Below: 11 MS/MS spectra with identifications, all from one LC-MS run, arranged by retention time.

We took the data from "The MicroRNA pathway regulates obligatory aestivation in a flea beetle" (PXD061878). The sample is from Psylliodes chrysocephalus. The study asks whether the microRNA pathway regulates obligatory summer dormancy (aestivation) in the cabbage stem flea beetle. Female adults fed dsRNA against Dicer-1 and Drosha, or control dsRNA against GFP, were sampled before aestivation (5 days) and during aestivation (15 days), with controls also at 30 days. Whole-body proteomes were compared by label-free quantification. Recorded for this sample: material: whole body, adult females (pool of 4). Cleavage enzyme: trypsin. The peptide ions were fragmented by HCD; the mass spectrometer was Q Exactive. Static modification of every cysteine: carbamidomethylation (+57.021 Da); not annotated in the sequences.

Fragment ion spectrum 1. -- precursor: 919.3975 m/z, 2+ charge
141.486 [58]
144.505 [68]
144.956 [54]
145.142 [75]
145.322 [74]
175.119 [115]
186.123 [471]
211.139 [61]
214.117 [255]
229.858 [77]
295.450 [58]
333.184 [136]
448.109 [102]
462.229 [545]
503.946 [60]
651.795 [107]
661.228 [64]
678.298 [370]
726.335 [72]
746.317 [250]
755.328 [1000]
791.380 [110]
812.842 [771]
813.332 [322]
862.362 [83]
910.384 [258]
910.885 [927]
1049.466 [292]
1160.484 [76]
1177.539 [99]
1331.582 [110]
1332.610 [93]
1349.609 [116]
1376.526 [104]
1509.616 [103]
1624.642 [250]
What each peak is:
mz,ion
175.119,y1 +R
333.184,y3 +AS
462.229,y4 +E
678.298,y6 +TD
791.380,y7 +I
1049.466,y9 +EE
1177.539,y10 +K
1349.609,y12 +GD
1509.616,y13 +C
755.328,y13++
1624.642,y14 +D
812.842,y14++
862.362,y15++ +V
214.117,b2 +NV
661.228,b6
1160.484,b10
1331.582,y12-H2O
1332.610,y12-NH3
746.317,y13-H2O++
186.123,a2
910.384,parent-H2O++
910.885,parent-NH3++
448.109,int DCGD
Ranking:
- NVDCGDKEEITDEASR 99%
Modifications: only the fixed ones
Calculated mass: 1836.7796 Da
From protein: Chitin-binding type-2 domain-containing protein (PSYICH_LOCUS13953, A0A9P0GF50)
Residues whose order the peaks leave open: G5-D6, T11-D12, A14-S15

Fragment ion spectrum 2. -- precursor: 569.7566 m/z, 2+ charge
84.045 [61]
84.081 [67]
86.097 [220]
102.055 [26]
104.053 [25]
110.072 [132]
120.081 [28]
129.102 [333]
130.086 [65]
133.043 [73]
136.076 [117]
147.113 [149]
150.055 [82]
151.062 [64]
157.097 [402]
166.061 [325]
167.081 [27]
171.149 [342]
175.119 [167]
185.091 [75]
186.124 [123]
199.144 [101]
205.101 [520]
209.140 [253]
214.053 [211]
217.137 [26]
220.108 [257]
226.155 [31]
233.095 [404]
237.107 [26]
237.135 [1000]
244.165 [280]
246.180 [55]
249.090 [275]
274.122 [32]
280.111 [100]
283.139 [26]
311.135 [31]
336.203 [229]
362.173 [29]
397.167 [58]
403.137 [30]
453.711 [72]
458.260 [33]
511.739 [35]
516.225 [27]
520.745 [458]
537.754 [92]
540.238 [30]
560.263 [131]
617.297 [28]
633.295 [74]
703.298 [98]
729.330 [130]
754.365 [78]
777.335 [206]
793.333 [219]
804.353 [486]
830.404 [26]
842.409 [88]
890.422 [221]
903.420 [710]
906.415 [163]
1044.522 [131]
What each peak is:
mz,ion
147.113,y1 +K
244.165,y2 +P
633.295,y5 +QNM[+15.9949]
793.333,y6 +C
397.167,y6++
906.415,y7 +I
453.711,y7++
233.095,b2 +TM
129.102,y1-H2O
130.086,y1-NH3
226.155,y2-H2O
729.330,y6-CH4SO
205.101,a2
537.754,parent-CH4SO++
403.137,int CQN
516.225,int ICQN
84.045,imm. Q-NH3
84.081,imm. K-NH3
86.097,imm. L/I
104.053,imm. M
133.043,imm. C(cam)
Ranking:
- TMICQNM[+15.9949]PK 99%
Modifications: oxidation on M7
Calculated mass: 1137.4981 Da
From protein: Uncharacterized protein (PSYICH_LOCUS2493, A0A9P0CHA6)
Residues whose order the peaks leave open: T1-M2, Q5-M7
Another precursor seems to contribute: VHVTYSYDR (2+, m/z 570.28): y1 175.119, b2 237.135, b3 336.203, y4 540.238, y5 703.298, y6 804.353, y7 903.420

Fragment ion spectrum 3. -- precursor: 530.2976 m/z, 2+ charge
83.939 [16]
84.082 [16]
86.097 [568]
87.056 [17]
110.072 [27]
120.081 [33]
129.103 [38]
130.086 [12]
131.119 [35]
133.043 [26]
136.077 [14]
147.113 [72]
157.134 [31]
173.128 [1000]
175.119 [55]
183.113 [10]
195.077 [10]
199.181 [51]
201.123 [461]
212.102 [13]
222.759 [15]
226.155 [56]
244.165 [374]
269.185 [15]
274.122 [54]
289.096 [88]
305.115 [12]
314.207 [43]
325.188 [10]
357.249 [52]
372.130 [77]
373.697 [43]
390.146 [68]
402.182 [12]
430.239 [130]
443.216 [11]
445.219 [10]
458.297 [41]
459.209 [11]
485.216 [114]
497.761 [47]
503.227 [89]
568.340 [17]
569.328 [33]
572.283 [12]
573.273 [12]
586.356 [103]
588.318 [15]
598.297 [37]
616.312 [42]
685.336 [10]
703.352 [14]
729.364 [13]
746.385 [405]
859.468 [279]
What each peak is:
mz,ion
147.113,y1 +K
244.165,y2 +P
357.249,y3 +L
458.297,y4 +T
586.356,y5 +Q
746.385,y6 +C
373.697,y6++
859.468,y7 +I
430.239,y7++
201.123,b2 +SL
314.207,b3 +I
129.103,y1-H2O
130.086,y1-NH3
226.155,y2-H2O
568.340,y5-H2O
569.328,y5-NH3
729.364,y6-NH3
183.113,b2-H2O
685.336,b6-H2O
173.128,a2
274.122,int IC
289.096,int CQ
372.130,int CQT-H2O
390.146,int CQT
402.182,int ICQ
503.227,int ICQT
84.082,imm. K-NH3
86.097,imm. L/I
133.043,imm. C(cam)
Ranking:
- SLICQTLPK 99%
Modifications: only the fixed ones
Calculated mass: 1058.5794 Da
From protein: Uncharacterized protein (PSYICH_LOCUS2602, A0A9P0CJT7)
Residues whose order the peaks leave open: S1-L2

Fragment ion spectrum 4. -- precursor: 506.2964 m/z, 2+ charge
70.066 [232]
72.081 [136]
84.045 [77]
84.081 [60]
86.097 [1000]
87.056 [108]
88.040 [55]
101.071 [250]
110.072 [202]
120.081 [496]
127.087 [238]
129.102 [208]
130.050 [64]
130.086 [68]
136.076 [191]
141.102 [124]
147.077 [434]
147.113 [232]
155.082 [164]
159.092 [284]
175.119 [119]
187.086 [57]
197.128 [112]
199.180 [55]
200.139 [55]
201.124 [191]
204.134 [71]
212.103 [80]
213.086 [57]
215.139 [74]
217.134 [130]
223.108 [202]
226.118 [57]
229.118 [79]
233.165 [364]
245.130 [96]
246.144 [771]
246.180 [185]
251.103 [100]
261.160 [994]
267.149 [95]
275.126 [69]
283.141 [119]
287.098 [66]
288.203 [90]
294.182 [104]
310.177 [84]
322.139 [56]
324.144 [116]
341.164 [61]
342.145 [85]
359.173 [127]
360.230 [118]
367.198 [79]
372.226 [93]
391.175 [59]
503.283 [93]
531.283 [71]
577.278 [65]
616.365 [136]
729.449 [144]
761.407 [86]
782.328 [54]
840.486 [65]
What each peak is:
mz,ion
147.113,y1 +K
503.283,y4 +ENL
616.365,y5 +L
729.449,y6 +L
155.082,b2 +GP
283.141,b3 +Q
129.102,y1-H2O
130.086,y1-NH3
840.486,y7-NH3
127.087,a2
70.066,imm. P
84.045,imm. E-H2O
84.081,imm. K-NH3
86.097,imm. L/I
87.056,imm. N
101.071,imm. Q
Ranking:
- GPQLLENLK 99%
Modifications: none
Calculated mass: 1010.5760 Da
From protein: KASH domain-containing protein (PSYICH_LOCUS12718, A0A9P0D983)
Residues whose order the peaks leave open: G1-P2, E6-L8

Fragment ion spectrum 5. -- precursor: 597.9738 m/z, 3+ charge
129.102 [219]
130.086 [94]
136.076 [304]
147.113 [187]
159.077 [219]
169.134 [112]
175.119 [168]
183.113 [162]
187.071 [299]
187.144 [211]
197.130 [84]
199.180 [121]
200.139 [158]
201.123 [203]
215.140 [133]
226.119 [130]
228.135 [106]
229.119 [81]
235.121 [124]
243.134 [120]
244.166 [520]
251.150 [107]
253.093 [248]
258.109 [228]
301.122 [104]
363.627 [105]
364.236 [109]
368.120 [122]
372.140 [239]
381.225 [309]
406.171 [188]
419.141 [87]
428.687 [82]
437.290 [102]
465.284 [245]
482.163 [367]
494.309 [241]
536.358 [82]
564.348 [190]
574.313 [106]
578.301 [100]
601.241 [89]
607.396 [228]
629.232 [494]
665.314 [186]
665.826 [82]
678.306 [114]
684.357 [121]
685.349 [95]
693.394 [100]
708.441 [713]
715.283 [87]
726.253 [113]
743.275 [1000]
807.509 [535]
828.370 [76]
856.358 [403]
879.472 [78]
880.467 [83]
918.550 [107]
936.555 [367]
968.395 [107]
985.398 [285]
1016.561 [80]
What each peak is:
mz,ion
147.113,y1 +K
244.166,y2 +P
381.225,y3 +H
494.309,y4 +L
607.396,y5 +L
708.441,y6 +T
807.509,y7 +V
936.555,y8 +E
253.093,b2 +DH
368.120,b3 +D
482.163,b4 +N
629.232,b5 +F
743.275,b6 +N
372.140,b6++
856.358,b7 +I
428.687,b7++
985.398,b8 +E
129.102,y1-H2O
130.086,y1-NH3
918.550,y8-H2O
726.253,b6-NH3
363.627,b6-NH3++
601.241,a5
715.283,a6
828.370,a7
183.113,int VT-H2O
187.144,int TL-CO
197.130,int TL-H2O
200.139,int NI-CO
201.123,int VT
215.140,int TL
228.135,int NI
229.119,int EV
235.121,int HP
243.134,int IE
251.150,int LH
364.236,int LLH
465.284,int TLLH
Ranking:
- DHDNFNIEVTLLHPK 99%
Modifications: none
Calculated mass: 1790.8951 Da
From protein: Glucose-methanol-choline oxidoreductase N-terminal domain-containing protein (PSYICH_LOCUS8790, A0A9P0GFY0)
Residues whose order the peaks leave open: D1-H2

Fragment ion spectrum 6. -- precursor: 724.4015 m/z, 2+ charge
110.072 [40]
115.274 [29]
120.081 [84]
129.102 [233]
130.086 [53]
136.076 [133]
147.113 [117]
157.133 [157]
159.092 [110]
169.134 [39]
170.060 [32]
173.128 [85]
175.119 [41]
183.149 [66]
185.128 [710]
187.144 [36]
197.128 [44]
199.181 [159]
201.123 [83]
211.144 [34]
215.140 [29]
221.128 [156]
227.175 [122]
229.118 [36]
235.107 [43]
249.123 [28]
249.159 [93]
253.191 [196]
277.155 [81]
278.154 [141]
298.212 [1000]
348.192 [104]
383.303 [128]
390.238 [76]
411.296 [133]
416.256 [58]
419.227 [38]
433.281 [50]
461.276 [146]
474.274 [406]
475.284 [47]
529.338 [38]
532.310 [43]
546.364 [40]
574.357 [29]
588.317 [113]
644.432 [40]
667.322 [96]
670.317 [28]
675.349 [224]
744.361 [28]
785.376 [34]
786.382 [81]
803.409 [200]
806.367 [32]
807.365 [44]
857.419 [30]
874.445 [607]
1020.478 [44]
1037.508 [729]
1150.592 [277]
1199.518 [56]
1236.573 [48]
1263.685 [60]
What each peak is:
mz,ion
147.113,y1 +K
278.154,y2 +M
474.274,y4 +PV
588.317,y5 +N
675.349,y6 +S
803.409,y7 +Q
874.445,y8 +A
1037.508,y9 +Y
1150.592,y10 +L
1263.685,y11 +L
185.128,b2 +LA
298.212,b3 +L
411.296,b4 +L
574.357,b5 +Y
129.102,y1-H2O
130.086,y1-NH3
786.382,y7-NH3
857.419,y8-NH3
1020.478,y9-NH3
157.133,a2
383.303,a4
546.364,a5
169.134,int PV-CO
197.128,int PV
199.181,int LL-CO
227.175,int LL
235.107,int YA
249.159,int LY-CO
277.155,int LY
348.192,int LYA
390.238,int LLY
461.276,int ALLY
136.076,imm. Y
Ranking:
- LALLYAQSNPVMK 99%
Modifications: none
Calculated mass: 1446.7905 Da
From protein: Peptidase M14 domain-containing protein (PSYICH_LOCUS12121, A0A9P0D5D6)
Residues whose order the peaks leave open: L1-A2, P10-V11

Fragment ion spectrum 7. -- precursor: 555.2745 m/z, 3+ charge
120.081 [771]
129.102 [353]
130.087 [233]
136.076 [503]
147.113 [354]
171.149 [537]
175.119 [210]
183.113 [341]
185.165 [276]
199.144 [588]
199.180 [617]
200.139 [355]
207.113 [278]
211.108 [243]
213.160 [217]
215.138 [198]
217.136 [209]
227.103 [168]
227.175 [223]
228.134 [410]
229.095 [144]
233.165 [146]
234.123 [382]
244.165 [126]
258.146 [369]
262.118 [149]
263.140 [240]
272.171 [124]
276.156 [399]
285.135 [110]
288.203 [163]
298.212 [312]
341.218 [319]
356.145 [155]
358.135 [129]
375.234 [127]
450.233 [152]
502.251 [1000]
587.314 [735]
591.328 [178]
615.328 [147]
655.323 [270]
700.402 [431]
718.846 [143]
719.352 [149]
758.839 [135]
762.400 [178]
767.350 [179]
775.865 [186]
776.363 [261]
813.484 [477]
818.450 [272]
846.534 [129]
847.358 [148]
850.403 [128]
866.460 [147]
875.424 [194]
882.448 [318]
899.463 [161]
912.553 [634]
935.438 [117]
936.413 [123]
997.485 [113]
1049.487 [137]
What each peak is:
mz,ion
147.113,y1 +K
276.156,y2 +E
502.251,y4 +PE
615.328,y5 +I
762.400,y6 +F
899.463,y7 +H
450.233,y7++
718.846,y11++
775.865,y12++ +N
228.134,b2 +LN
1049.487,b8
129.102,y1-H2O
130.087,y1-NH3
258.146,y2-H2O
882.448,y7-NH3
767.350,y12-NH3++
211.108,b2-NH3
200.139,a2
356.145,int PEE
358.135,int NNE
120.081,imm. F
719.352,y11++ isotope
776.363,y12++ isotope
Ranking:
- LNNEFFHFIPEEK 99%
Modifications: none
Calculated mass: 1662.8042 Da
From protein: 26S proteasome non-ATPase regulatory subunit 8 (PSYICH_LOCUS3284, A0A9P0G6P7)
Residues whose order the peaks leave open: N3-F6, P10-E11

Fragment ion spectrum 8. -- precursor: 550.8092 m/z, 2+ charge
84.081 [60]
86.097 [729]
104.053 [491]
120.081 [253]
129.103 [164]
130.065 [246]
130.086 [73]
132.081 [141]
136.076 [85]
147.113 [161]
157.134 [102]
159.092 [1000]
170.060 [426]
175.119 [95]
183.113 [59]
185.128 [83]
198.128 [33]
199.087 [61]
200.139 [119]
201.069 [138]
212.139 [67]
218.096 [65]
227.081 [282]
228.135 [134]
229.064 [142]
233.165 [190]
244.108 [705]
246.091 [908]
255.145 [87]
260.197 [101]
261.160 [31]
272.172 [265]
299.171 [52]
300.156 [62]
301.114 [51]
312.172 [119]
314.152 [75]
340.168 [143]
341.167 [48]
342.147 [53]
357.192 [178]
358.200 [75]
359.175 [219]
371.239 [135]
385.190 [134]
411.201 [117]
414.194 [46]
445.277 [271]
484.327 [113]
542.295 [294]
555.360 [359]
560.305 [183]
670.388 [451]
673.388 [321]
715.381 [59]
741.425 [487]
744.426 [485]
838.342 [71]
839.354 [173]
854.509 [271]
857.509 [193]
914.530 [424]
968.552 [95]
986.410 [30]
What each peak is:
mz,ion
147.113,y1 +K
260.197,y2 +L
445.277,y4 +GQ
560.305,y5 +D
673.388,y6 +L
744.426,y7 +A
857.509,y8 +L
914.530,y9 +G
244.108,b2 +WG
357.192,b3 +L
129.103,y1-H2O
130.086,y1-NH3
542.295,parent-NH3++
299.171,int GQL
300.156,int ALD
301.114,int DGQ
84.081,imm. K-NH3
86.097,imm. L/I
159.092,imm. W
Ranking:
- WGLALDGQLK 99%
Modifications: none
Calculated mass: 1099.6026 Da
From protein: Arrestin C-terminal-like domain-containing protein (PSYICH_LOCUS14119, A0A9P0GI67)
Residues whose order the peaks leave open: G7-Q8
Another precursor seems to contribute: MNLADALVPR (2+, m/z 550.30): y1 175.119, b2 246.091, y2 272.172, b3 359.175, y3 371.239, y4 484.327, y5 555.360, y6 670.388, y7 741.425, y8 854.509, y9 968.552

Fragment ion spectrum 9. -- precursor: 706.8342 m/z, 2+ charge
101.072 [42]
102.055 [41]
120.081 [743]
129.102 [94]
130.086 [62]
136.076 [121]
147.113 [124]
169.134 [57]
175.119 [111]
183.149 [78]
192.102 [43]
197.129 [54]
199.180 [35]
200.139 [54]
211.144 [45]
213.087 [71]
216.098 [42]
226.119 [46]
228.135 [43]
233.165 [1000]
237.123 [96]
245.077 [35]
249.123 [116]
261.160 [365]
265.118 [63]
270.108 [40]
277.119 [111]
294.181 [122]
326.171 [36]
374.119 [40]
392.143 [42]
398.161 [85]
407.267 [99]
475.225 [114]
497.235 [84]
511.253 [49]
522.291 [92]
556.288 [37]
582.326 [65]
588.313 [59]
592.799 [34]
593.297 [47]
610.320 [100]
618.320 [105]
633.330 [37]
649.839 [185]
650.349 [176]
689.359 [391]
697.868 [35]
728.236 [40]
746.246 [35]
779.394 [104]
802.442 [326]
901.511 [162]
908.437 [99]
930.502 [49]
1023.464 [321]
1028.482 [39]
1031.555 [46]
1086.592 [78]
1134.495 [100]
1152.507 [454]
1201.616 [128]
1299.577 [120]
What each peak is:
mz,ion
147.113,y1 +K
294.181,y2 +F
407.267,y3 +L
522.291,y4 +D
650.349,y5 +Q
779.394,y6 +E
908.437,y7 +E
1023.464,y8 +D
1152.507,y9 +E
1299.577,y10 +F
261.160,b2 +LF
129.102,y1-H2O
130.086,y1-NH3
633.330,y5-NH3
1134.495,y9-H2O
233.165,a2
245.077,int ED
249.123,int FE-CO
277.119,int FE
374.119,int EDE
392.143,int FED
101.072,imm. Q
102.055,imm. E
120.081,imm. F
Ranking:
- LFEDEEQDLFK 99%
Modifications: none
Calculated mass: 1411.6507 Da
From protein: Achaete scute target 1 (PSYICH_LOCUS4680, A0A9P0CJ58)
Residues whose order the peaks leave open: none

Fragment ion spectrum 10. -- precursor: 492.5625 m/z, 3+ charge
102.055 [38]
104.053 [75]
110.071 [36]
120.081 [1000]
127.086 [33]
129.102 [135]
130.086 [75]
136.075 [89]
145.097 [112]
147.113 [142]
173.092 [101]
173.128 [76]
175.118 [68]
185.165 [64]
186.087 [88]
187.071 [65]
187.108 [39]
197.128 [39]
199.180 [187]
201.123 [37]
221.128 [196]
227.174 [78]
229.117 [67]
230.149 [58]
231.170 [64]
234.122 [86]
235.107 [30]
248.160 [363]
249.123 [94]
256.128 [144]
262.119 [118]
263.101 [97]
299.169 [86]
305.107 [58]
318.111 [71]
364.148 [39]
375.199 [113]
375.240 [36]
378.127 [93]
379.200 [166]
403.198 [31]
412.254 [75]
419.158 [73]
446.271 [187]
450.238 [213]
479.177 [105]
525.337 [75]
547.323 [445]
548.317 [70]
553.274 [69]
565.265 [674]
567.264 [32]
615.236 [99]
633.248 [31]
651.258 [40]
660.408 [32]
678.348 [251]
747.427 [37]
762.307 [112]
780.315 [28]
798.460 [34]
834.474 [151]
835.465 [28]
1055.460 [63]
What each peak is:
mz,ion
147.113,y1 +K
248.160,y2 +T
379.200,y3 +M
450.238,y4 +A
565.265,y5 +D
678.348,y6 +L
1055.460,y9 +DDF
173.092,b2 +AT
651.258,b6
129.102,y1-H2O
130.086,y1-NH3
230.149,y2-H2O
256.128,b3-H2O
403.198,b4-H2O
633.248,b6-H2O
780.315,b7-H2O
145.097,a2
187.071,int DA
201.123,int LD-CO
221.128,int TF-CO
229.117,int LD
235.107,int FD-CO
249.123,int TF
263.101,int FD
318.111,int DAM
364.148,int TFD
378.127,int FDD
419.158,int DAMT
479.177,int TFDD
104.053,imm. M
120.081,imm. F
Ranking:
- ATTFDDFLDAMTK 99%
Modifications: none
Calculated mass: 1474.6650 Da
From protein: Peroxidase (PSYICH_LOCUS11006, A0A9P0GCZ4)
Residues whose order the peaks leave open: A1-T2, T3-F4

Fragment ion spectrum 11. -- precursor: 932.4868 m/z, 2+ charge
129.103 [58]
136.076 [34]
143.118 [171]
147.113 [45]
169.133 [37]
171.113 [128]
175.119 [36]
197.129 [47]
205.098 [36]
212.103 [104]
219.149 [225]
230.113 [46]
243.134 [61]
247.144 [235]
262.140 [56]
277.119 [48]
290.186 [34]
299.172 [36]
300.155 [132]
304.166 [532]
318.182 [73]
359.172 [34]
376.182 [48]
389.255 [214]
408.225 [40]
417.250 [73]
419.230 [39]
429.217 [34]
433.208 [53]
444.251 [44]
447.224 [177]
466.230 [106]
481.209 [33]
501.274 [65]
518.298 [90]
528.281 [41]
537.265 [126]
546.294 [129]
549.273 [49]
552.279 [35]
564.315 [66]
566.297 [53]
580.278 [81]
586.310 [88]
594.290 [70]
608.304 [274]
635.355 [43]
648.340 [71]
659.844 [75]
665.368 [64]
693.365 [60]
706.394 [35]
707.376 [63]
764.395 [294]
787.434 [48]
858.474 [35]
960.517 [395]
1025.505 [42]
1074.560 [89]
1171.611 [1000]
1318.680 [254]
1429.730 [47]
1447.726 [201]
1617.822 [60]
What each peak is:
mz,ion
147.113,y1 +K
262.140,y2 +D
466.230,y4 +GF
537.265,y5 +A
608.304,y6 +A
707.376,y7 +V
764.395,y8 +G
960.517,y10 +PV
1074.560,y11 +N
1171.611,y12 +P
586.310,y12++
1318.680,y13 +F
659.844,y13++
1447.726,y14 +E
1617.822,y16 +GI
247.144,b2 +VF
304.166,b3 +G
417.250,b4 +I
546.294,b5 +E
693.365,b6 +F
129.103,y1-H2O
528.281,b5-H2O
219.149,a2
389.255,a4
518.298,a5
665.368,a6
143.118,int GI-CO
169.133,int PV-CO
171.113,int GI
197.129,int PV
205.098,int FG
212.103,int PN
243.134,int IE
277.119,int EF
299.172,int GVAA
300.155,int GIE
318.182,int FGI
359.172,int FPN
408.225,int PNPV
447.224,int FGIE
564.315,int PNPVGV
Ranking:
- VFGIEFPNPVGVAAGFDK 99%
Modifications: none
Calculated mass: 1862.9567 Da
From protein: Dihydroorotate dehydrogenase (quinone), mitochondrial (PSYICH_LOCUS7770, A0A9P0CXU7)
Residues whose order the peaks leave open: V1-F2, P9-V10, G15-F16